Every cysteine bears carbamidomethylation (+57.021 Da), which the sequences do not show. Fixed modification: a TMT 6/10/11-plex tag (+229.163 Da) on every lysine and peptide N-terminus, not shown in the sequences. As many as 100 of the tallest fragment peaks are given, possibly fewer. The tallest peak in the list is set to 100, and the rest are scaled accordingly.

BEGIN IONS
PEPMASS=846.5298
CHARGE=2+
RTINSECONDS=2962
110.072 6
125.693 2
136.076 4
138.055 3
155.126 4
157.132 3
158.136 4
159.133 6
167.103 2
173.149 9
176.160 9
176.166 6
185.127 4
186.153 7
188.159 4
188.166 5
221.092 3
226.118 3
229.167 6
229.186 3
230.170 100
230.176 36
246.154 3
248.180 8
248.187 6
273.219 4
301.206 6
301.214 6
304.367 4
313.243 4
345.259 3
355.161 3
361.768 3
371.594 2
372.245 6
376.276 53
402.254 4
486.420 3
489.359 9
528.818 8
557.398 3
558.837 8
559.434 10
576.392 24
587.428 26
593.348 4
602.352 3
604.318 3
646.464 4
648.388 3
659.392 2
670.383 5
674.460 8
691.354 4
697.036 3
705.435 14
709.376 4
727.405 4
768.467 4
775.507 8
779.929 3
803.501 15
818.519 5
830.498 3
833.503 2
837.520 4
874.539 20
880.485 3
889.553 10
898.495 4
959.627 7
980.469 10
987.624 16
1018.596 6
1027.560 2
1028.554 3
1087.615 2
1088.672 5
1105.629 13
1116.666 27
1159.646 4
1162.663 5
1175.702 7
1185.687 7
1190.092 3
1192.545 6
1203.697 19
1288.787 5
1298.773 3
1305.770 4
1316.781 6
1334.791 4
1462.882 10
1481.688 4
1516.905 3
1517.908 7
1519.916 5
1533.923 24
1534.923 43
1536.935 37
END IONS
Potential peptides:
* KSEALESIK, 99%
Mods: only the fixed ones | Precursor mass error: +0.8 ppm | Matched intensity: 52% | Bond coverage: 8 of 8 | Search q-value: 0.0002 | Source protein: Early endosome antigen 1 (EEA1, Q15075) | Residues: 791-799 | Protein's organism: Homo sapiens | Measured neutral mass: 1691.045 Da
Assignments:
tag ion: 230.170
y1: 376.276
y2: 489.359
b6^2: 558.837
a1: 559.434
y3: 576.392
b1: 587.428
b7-18^2: 593.348
b7^2: 602.352
a2: 646.464
b2: 674.460
y4: 705.435
a3: 775.507
b3: 803.501
y5: 818.519
p-18^2: 837.520
b4: 874.539
y6: 889.553
a5: 959.627
b5: 987.624
y7: 1018.596
y8-18: 1087.615
a6: 1088.672
y8: 1105.629
b6: 1116.666
a7: 1175.702
b7-18: 1185.687
b7: 1203.697
a8: 1288.787
b8-18: 1298.773
b8: 1316.781

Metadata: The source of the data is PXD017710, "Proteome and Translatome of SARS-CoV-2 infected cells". Sample organism: Homo sapiens. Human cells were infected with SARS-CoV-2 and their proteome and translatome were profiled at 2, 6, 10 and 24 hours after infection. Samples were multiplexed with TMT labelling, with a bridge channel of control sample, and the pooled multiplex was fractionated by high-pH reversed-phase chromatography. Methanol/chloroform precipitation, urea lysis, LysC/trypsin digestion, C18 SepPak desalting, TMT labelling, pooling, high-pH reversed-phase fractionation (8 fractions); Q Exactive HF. Conditions of this sample: run type: fraction series; material: cells; fraction: 5. Cleaved with trypsin. Mass spectrometer: Q Exactive HF. Fragmentation method: HCD.